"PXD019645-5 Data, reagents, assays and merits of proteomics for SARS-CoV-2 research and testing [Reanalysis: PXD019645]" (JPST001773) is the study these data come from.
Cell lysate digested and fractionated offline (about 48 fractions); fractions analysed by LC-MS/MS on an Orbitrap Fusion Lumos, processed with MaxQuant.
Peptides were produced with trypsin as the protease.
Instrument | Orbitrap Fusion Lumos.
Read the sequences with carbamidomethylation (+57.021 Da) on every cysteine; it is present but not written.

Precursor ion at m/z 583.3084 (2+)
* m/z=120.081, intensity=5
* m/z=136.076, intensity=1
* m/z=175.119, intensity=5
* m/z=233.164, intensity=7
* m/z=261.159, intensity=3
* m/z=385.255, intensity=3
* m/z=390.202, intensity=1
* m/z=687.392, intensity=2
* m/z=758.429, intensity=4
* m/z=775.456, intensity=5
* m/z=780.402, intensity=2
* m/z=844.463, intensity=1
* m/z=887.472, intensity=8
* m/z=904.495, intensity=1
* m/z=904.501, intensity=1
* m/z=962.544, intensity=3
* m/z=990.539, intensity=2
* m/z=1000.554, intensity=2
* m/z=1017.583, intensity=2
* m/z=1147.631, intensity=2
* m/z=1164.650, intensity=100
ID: YTELQLEAAK (low, 60%)
Labelled peaks:
136.076: immonium Y